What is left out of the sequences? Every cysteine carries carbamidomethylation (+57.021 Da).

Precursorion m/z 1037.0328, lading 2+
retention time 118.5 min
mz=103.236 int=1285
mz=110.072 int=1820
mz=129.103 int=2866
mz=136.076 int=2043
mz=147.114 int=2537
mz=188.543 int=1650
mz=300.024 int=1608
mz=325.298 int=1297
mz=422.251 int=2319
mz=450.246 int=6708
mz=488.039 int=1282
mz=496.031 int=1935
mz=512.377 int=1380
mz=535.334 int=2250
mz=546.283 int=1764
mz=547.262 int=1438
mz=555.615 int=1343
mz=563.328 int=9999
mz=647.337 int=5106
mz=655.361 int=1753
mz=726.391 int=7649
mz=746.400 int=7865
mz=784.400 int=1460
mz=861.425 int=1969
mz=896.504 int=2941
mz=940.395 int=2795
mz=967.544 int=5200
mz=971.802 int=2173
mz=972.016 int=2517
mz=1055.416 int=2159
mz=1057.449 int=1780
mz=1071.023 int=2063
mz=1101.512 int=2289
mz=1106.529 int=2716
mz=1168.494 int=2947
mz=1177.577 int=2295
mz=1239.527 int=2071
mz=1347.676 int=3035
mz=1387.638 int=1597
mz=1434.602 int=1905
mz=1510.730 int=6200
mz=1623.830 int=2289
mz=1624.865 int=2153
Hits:
- AGIAHLYGIAGSTN(deam)VTGDQVK - secure, 99%
Formula: C90H145N25O31
Precursor mass error: -1.3 ppm
Explained intensity: 66%
Observed mass: 2072.051 Da
Fragment annotation: 110.072 (H immonium); 129.103 (y1-H2O); 136.076 (Y immonium); 147.114 (y1); 422.251 (a5); 450.246 (b5); 535.334 (a6); 546.283 (y5); 563.328 (b6); 647.337 (y6); 726.391 (b7); 746.400 (y7); 784.400 (b17-NH3++); 861.425 (y8); 896.504 (b9); 967.544 (b10); 1106.529 (y11); 1177.577 (y12); 1347.676 (y14); 1510.730 (y15); 1623.830 (y16)

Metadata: Biological source: Homo sapiens. Digestion of the proteins employed trypsin. Fragmentation mode: HCD.